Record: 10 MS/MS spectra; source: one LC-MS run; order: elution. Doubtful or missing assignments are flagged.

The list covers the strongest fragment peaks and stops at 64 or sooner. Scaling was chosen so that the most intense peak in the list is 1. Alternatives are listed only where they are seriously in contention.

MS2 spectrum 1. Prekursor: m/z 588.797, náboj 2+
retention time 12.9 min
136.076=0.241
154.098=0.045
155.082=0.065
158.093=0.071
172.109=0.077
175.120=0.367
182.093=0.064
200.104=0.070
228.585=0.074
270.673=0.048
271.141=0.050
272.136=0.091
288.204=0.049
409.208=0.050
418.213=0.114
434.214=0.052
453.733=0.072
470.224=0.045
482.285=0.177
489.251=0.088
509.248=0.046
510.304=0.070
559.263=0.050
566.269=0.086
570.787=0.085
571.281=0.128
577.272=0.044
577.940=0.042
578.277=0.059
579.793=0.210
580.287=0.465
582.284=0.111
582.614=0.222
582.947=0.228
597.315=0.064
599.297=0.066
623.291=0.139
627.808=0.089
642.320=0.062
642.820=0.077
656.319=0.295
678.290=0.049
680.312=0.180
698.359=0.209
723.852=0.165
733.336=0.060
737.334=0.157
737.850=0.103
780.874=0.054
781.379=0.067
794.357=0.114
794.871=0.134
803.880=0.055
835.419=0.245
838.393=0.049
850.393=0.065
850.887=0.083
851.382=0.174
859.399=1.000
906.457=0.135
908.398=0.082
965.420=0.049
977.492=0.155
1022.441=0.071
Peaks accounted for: 175.120 -> y1 +R, 288.204 -> y2 +L, 482.285 -> y3 +H(cam), 597.315 -> y4 +D, 698.359 -> y5 +T, 835.419 -> y6 +H, 418.213 -> y6^2+, 906.457 -> y7 +A, 453.733 -> y7^2+, 977.492 -> y8 +A, 489.251 -> y8^2+, 200.104 -> b2 +QA, 271.141 -> b3 +A, 580.287 -> b6 +AHT, 158.093 -> y1-NH3, 409.208 -> y6-H2O^2+, 182.093 -> b2-H2O, 678.290 -> b7-NH3, 172.109 -> a2, 579.793 -> parent-H2O^2+
Best hit: QAAAHTDH(cam)LR
Certainty: 75%

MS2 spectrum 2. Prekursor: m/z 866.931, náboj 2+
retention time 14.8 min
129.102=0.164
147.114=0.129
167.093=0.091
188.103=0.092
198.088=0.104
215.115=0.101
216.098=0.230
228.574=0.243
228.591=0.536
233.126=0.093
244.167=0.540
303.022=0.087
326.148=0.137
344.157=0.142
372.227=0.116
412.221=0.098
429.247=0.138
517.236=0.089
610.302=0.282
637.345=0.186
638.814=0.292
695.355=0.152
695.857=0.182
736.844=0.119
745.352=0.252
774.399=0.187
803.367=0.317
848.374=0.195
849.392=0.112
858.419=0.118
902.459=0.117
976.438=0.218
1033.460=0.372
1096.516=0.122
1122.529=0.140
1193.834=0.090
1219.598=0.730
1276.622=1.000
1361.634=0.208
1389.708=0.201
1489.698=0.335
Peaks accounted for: 147.114 -> y1 +K, 244.167 -> y2 +P, 372.227 -> y3 +Q, 637.345 -> y5 +H(cam)A, 774.399 -> y6 +H, 902.459 -> y7 +Q, 1219.598 -> y10 +PGY, 610.302 -> y10^2+, 1276.622 -> y11 +G, 638.814 -> y11^2+, 1389.708 -> y12 +L, 695.355 -> y12^2+, 216.098 -> b3 +AGS, 344.157 -> b4 +Q, 1096.516 -> b11, 1361.634 -> b13 +H(cam)A, 1489.698 -> b14 +Q, 745.352 -> b14^2+, 129.102 -> y1-H2O, 198.088 -> b3-H2O, 326.148 -> b4-H2O, 736.844 -> b14-NH3^2+, 188.103 -> a3, 858.419 -> parent-NH3^2+, 695.857 -> y12^2+ isotope
Best hit: AGSQLGPGYQHH(cam)AQPK
Certainty: 70%

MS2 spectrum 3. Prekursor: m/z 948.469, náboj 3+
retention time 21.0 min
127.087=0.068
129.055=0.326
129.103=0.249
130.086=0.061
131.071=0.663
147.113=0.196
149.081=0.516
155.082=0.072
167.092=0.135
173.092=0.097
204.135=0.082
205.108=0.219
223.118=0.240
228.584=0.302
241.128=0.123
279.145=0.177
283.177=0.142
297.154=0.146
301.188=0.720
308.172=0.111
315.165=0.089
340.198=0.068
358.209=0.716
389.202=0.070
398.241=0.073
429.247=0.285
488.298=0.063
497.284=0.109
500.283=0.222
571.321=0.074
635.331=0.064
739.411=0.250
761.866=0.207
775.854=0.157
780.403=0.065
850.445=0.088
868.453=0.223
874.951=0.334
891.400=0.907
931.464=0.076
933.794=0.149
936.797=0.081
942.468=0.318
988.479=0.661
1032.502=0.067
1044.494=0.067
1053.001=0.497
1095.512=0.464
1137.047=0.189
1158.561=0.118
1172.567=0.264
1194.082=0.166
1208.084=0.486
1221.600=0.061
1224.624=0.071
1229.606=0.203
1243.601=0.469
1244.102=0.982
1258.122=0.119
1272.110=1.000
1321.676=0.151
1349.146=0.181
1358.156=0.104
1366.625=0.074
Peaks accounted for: 147.113 -> y1 +K, 204.135 -> y2 +G, 301.188 -> y3 +P, 358.209 -> y4 +G, 429.247 -> y5 +A, 500.283 -> y6 +A, 571.321 -> y7 +A, 739.411 -> y9 +PA, 868.453 -> y10 +E, 1224.624 -> y13 +LQD, 1321.676 -> y14 +P, 874.951 -> y18^2+, 1032.502 -> y21^2+ +AED, 173.092 -> b2 +AT, 497.284 -> b5 +PAR, 780.403 -> b8 +PGE, 1095.512 -> b11 +AED, 1366.625 -> b14 +AAE, 761.866 -> b15^2+ +R, 988.479 -> b19^2+, 1053.001 -> b20^2+ +E, 1137.047 -> b22^2+ +PA, 1172.567 -> b23^2+ +A, 1208.084 -> b24^2+ +A, 1243.601 -> b25^2+ +A, 1272.110 -> b26^2+ +G, 1349.146 -> b28^2+ +PG, 129.103 -> y1-H2O, 130.086 -> y1-NH3, 283.177 -> y3-H2O, 340.198 -> y4-H2O, 850.445 -> y10-H2O, 155.082 -> b2-H2O, 1044.494 -> b20-NH3^2+, 942.468 -> parent-H2O^3+, 297.154 -> int(AAGP), 1244.102 -> b25^2+ isotope
Best hit: ATPARPGEAEDAAERPLQDEPAAAAGPGK
Certainty: 99%
Calculated mass: 2842.3846 Da; Source protein: Zinc finger CCHC domain-containing protein 3 (ZCCHC3, Q9NUD5)

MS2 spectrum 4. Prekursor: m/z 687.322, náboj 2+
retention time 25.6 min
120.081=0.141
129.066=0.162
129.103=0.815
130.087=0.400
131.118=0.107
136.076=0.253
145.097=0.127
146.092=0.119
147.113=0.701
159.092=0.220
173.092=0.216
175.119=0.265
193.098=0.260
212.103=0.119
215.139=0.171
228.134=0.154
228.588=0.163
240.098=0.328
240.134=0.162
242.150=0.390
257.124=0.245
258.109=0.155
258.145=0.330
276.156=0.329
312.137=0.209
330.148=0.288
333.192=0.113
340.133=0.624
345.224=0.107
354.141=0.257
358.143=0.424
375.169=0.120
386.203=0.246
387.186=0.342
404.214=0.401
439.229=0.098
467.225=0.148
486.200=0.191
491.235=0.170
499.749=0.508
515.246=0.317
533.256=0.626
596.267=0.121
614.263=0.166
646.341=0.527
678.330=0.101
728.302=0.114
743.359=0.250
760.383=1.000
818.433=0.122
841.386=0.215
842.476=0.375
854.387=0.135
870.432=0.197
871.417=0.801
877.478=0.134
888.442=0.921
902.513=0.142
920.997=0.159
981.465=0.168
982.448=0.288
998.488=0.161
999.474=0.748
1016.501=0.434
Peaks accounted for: 147.113 -> y1 +K, 276.156 -> y2 +E, 404.214 -> y3 +Q, 533.256 -> y4 +E, 646.341 -> y5 +L, 760.383 -> y6 +N, 888.442 -> y7 +Q, 1016.501 -> y8 +Q, 358.143 -> b3 +C(pyrocam)TI, 486.200 -> b4 +Q, 614.263 -> b5 +Q, 728.302 -> b6 +N, 841.386 -> b7 +L, 129.103 -> y1-H2O, 130.087 -> y1-NH3, 258.145 -> y2-H2O, 386.203 -> y3-H2O, 387.186 -> y3-NH3, 515.246 -> y4-H2O, 743.359 -> y6-NH3, 870.432 -> y7-H2O, 871.417 -> y7-NH3, 998.488 -> y8-H2O, 999.474 -> y8-NH3, 499.749 -> y8-H2O^2+, 340.133 -> b3-H2O, 330.148 -> a3, 215.139 -> int(TI), 228.134 -> int(NL), 240.098 -> int(EQ-H2O), 242.150 -> int(IQ), 257.124 -> int(QQ), 258.109 -> int(EQ)
Best hit: C(pyrocam)TIQQNLEQEK
Certainty: 70%

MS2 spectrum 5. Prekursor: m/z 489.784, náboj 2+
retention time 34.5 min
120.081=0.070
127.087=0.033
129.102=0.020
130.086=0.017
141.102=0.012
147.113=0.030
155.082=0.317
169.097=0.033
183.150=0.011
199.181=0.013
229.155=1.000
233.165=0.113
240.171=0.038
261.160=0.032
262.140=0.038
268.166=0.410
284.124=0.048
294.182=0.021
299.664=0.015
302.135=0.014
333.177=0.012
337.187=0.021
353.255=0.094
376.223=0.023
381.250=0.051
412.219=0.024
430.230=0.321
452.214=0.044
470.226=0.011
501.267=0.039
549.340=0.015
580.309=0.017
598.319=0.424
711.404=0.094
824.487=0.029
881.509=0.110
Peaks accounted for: 147.113 -> y1 +K, 262.140 -> y2 +D, 333.177 -> y3 +A, 430.230 -> y4 +P, 501.267 -> y5 +A, 598.319 -> y6 +P, 299.664 -> y6^2+, 711.404 -> y7 +L, 824.487 -> y8 +L, 881.509 -> y9 +G, 155.082 -> b2 +PG, 268.166 -> b3 +L, 381.250 -> b4 +L, 549.340 -> b6 +PA, 129.102 -> y1-H2O, 130.086 -> y1-NH3, 412.219 -> y4-H2O, 580.309 -> y6-H2O, 127.087 -> a2, 240.171 -> a3, 353.255 -> a4, 141.102 -> int(PA-CO), 169.097 -> int(PA), 284.124 -> int(PAD), 337.187 -> int(PAPA), 452.214 -> int(PAPAD)
Best hit: PGLLPAPADK
Certainty: 99%
Calculated mass: 977.5546 Da; Source protein: Enhancer of mRNA-decapping protein 4 (EDC4, Q6P2E9)

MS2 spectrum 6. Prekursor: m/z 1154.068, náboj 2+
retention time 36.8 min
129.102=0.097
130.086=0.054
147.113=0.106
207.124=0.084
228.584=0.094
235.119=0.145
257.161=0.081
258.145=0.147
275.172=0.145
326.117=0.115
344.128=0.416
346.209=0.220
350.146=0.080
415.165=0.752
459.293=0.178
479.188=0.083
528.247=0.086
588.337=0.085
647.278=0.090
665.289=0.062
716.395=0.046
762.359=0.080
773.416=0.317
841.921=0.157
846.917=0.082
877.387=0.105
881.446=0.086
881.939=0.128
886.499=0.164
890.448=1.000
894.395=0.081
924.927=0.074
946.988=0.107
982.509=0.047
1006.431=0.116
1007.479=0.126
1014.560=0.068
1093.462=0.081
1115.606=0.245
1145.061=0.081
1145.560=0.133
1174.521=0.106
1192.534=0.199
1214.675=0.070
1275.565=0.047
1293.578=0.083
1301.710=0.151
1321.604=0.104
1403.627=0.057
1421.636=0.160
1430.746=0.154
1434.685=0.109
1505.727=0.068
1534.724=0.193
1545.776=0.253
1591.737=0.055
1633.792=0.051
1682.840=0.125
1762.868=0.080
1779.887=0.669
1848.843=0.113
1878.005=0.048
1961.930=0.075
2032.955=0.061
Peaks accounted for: 147.113 -> y1 +K, 275.172 -> y2 +Q, 346.209 -> y3 +A, 459.293 -> y4 +L, 588.337 -> y5 +E, 716.395 -> y6 +Q, 773.416 -> y7 +G, 886.499 -> y8 +L, 1014.560 -> y9 +Q, 1115.606 -> y10 +T, 1214.675 -> y11 +V, 1301.710 -> y12 +S, 1430.746 -> y13 +E, 1545.776 -> y14 +D, 1682.840 -> y15 +H, 841.921 -> y15^2+, 1779.887 -> y16 +P, 890.448 -> y16^2+, 946.988 -> y17^2+ +L, 982.509 -> y18^2+ +A, 344.128 -> b3 +C(pyrocam)SL, 415.165 -> b4 +A, 528.247 -> b5 +L, 762.359 -> b7 +PH, 877.387 -> b8 +D, 1006.431 -> b9 +E, 1093.462 -> b10 +S, 1192.534 -> b11 +V, 1293.578 -> b12 +T, 1421.636 -> b13 +Q, 1534.724 -> b14 +L, 1591.737 -> b15 +G, 1848.843 -> b17 +QE, 924.927 -> b17^2+, 1961.930 -> b18 +L, 2032.955 -> b19 +A, 129.102 -> y1-H2O, 130.086 -> y1-NH3, 257.161 -> y2-H2O, 258.145 -> y2-NH3, 1762.868 -> y16-NH3, 881.446 -> y16-H2O^2+, 881.939 -> y16-NH3^2+, 326.117 -> b3-H2O, 1174.521 -> b11-H2O, 1275.565 -> b12-H2O, 1403.627 -> b13-H2O, 1145.061 -> parent-H2O^2+, 1145.560 -> parent-NH3^2+, 207.124 -> int(PH-CO), 235.119 -> int(PH), 350.146 -> int(PHD), 479.188 -> int(PHDE), 665.289 -> int(PHDESV)
Best hit: C(pyrocam)SLALPHDESVTQLGQELAQK
Certainty: 70%

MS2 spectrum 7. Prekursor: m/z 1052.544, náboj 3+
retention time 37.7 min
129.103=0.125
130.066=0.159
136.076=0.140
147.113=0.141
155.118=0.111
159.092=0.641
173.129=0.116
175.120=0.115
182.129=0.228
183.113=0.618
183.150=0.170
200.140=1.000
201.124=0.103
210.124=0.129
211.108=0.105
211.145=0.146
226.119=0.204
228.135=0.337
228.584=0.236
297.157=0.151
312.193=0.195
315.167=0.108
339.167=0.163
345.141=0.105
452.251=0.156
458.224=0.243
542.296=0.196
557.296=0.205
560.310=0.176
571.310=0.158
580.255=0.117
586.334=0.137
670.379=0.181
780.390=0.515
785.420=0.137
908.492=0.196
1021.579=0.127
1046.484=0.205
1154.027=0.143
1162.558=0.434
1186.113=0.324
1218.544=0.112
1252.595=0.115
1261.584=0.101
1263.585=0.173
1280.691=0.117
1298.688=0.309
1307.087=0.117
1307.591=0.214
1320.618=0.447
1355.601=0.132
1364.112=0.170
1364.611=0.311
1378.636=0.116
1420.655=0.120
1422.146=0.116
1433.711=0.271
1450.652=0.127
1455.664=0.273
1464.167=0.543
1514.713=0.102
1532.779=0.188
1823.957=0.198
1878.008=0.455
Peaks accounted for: 147.113 -> y1 +K, 780.390 -> y7, 908.492 -> y8 +K, 1021.579 -> y9 +L, 1823.957 -> y17, 1186.113 -> y22^2+, 211.145 -> b2 +PL, 312.193 -> b3 +T, 560.310 -> b5 +FT, 785.420 -> b7 +PQ, 129.103 -> y1-H2O, 211.108 -> y3-NH3^2+, 542.296 -> b5-H2O, 183.150 -> a2, 136.076 -> imm(Y)
Best hit: PLTFTPQPYVTSPAAYTDALLKPSASQYK
Certainty: 90%
Calculated mass: 3154.6227 Da; Source protein: Centrosome-associated protein 350 (CEP350, Q5VT06)

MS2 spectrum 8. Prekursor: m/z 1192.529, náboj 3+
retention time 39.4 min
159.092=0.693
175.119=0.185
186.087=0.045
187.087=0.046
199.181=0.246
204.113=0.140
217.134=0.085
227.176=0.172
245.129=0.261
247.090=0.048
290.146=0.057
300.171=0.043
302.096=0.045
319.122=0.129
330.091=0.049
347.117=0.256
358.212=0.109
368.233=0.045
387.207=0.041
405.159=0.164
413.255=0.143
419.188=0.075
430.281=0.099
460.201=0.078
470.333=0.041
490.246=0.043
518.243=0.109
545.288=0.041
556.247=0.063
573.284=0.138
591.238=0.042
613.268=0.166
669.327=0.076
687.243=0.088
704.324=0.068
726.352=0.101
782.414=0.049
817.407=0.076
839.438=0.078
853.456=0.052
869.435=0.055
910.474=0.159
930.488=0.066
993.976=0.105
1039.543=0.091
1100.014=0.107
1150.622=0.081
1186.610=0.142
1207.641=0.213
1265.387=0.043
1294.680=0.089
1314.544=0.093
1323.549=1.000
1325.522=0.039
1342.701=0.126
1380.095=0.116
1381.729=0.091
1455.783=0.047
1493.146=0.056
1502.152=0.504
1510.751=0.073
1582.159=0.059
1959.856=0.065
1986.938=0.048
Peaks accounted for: 175.119 -> y1 +R, 290.146 -> y2 +D, 419.188 -> y3 +E, 613.268 -> y4 +H(cam), 726.352 -> y5 +L, 839.438 -> y6 +L, 910.474 -> y7 +A, 1207.641 -> y10 +PTV, 1294.680 -> y11 +S, 1510.751 -> y13 +ES, 1959.856 -> y16 +C(cam)C(cam)E, 1323.549 -> y22^2+, 1380.095 -> y23^2+ +I, 1502.152 -> y25^2+ +PF, 1582.159 -> y26^2+ +C(cam), 227.176 -> b2 +II, 413.255 -> b3 +W, 573.284 -> b4 +C(cam), 817.407 -> b6 +PF, 930.488 -> b7 +I, 1314.544 -> y22-H2O^2+, 1493.146 -> y25-H2O^2+, 199.181 -> a2, 545.288 -> a4, 217.134 -> int(PF-CO), 245.129 -> int(PF), 300.171 -> int(IW), 319.122 -> int(WC(cam)-CO), 347.117 -> int(WC(cam)), 358.212 -> int(PFI), 405.159 -> int(C(cam)PF), 460.201 -> int(IWC(cam)), 518.243 -> int(C(cam)PFI), 591.238 -> int(WC(cam)PF), 687.243 -> int(PEESED), 159.092 -> imm(W)
Best hit: IIWC(cam)PFIPEESEDC(cam)C(cam)EESSPTVALLH(cam)EDR
Certainty: 70%

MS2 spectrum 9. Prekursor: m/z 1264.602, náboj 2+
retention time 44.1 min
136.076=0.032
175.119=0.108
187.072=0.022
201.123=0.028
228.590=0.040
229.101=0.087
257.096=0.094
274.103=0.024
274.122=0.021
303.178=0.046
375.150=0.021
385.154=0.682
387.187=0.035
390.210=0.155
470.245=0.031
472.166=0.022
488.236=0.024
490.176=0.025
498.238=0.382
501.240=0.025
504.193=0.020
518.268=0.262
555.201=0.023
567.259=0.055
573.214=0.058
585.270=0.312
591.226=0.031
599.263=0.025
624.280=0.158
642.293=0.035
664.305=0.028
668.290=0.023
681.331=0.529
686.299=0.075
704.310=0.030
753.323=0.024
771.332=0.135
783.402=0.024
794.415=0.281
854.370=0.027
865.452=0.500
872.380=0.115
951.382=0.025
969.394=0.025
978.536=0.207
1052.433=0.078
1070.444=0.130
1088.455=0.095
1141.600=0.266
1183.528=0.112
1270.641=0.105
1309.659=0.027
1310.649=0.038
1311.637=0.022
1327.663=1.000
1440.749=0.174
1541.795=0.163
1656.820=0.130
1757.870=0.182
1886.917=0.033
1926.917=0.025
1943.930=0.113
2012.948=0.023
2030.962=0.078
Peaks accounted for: 175.119 -> y1 +R, 303.178 -> y2 +Q, 390.210 -> y3 +S, 518.268 -> y4 +Q, 681.331 -> y5 +Y, 794.415 -> y6 +L, 865.452 -> y7 +A, 978.536 -> y8 +I, 1141.600 -> y9 +Y, 1270.641 -> y10 +E, 1327.663 -> y11 +G, 1440.749 -> y12 +I, 1541.795 -> y13 +T, 1656.820 -> y14 +D, 1757.870 -> y15 +T, 1886.917 -> y16 +E, 1943.930 -> y17 +G, 2030.962 -> y18 +S, 257.096 -> b2 +C(pyrocam)I, 385.154 -> b3 +Q, 498.238 -> b4 +L, 585.270 -> b5 +S, 642.293 -> b6 +G, 771.332 -> b7 +E, 872.380 -> b8 +T, 1088.455 -> b10 +DT, 501.240 -> y4-NH3, 664.305 -> y5-NH3, 1309.659 -> y11-H2O, 1926.917 -> y17-NH3, 2012.948 -> y18-H2O, 567.259 -> b5-H2O, 624.280 -> b6-H2O, 753.323 -> b7-H2O, 854.370 -> b8-H2O, 969.394 -> b9-H2O, 1070.444 -> b10-H2O, 1183.528 -> b11-H2O, 229.101 -> a2, 470.245 -> a4, 187.072 -> int(GE), 201.123 -> int(LS), 274.103 -> int(SGE), 375.150 -> int(SGET), 387.187 -> int(LSGE), 136.076 -> imm(Y)
Best hit: C(pyrocam)IQLSGETDTIGEYIALYQSQR
Certainty: 75%

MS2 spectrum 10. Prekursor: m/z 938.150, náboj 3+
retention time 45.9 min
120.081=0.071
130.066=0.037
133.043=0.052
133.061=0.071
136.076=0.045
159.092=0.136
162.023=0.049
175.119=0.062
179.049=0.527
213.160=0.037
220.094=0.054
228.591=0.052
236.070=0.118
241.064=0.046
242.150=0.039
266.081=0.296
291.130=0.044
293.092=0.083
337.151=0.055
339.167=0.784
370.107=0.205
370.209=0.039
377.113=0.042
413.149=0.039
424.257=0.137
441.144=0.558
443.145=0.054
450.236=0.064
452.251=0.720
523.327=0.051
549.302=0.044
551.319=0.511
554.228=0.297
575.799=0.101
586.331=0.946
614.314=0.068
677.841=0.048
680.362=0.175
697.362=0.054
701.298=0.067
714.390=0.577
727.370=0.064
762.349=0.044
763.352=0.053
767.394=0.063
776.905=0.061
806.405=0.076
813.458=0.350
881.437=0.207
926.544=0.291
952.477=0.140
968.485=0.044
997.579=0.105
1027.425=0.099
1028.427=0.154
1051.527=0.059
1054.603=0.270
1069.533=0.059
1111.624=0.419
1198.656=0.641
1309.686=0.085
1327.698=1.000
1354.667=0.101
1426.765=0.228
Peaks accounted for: 179.049 -> y1 +C(cam), 236.070 -> y2 +G, 293.092 -> y3 +G, 968.485 -> b9, 1069.533 -> b10 +T, 1354.667 -> b13 +VAD, 1051.527 -> b10-H2O, 133.043 -> imm(C(cam)), 159.092 -> imm(W)
Best hit: SPWLAGNELTVADVVLWSVLQQIGGC(cam)
Certainty: 55%

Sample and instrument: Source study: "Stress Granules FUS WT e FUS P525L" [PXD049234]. Origin (species): Homo sapiens. Experimental condition: material: stress granule immunoprecipitate; genotype: FUS wild type; treatment: anti-GFP pull-down (GFP-G3BP1); stress: sodium arsenite 0.5 mM. Proteins were subjected to digestion with trypsin. Instrument = Orbitrap Exploris 480; fragmentation = HCD.